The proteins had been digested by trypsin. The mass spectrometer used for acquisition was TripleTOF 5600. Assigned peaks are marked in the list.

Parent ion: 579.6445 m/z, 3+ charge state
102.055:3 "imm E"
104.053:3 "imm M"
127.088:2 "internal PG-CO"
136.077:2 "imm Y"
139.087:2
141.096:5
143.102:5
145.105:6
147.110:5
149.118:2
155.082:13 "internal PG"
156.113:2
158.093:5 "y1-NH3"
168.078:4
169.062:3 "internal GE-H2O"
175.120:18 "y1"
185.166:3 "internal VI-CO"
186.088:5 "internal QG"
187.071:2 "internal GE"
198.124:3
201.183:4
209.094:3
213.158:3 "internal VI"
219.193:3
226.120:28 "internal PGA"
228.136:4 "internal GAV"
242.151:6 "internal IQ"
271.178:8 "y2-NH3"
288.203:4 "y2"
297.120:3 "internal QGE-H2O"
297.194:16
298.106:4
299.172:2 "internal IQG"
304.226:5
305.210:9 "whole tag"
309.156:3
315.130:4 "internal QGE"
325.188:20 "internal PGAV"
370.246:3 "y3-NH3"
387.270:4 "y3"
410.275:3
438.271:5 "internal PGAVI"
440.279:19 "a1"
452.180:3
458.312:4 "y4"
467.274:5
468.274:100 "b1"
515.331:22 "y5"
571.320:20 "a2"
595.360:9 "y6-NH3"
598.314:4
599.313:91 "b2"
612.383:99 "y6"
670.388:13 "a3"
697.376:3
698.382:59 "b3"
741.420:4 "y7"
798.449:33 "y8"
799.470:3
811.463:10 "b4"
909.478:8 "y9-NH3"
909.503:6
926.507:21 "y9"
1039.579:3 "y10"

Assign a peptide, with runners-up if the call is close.
[iTRAQ8plex]-YMVIQGEPGAVIR
ID confidence: high

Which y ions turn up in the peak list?
y1, y2, y3, y4, y5, y6, y7, y8, y9 and y10.

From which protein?
Profilin (Ahy_B05g074696, A0A444YZM4), residues 74 to 86; number of other genes with the same peptide: 6.

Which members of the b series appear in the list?
b1, b2, b3 and b4.

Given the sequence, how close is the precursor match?
The computed m/z is 579.6605; the error is therefore -27.7 ppm.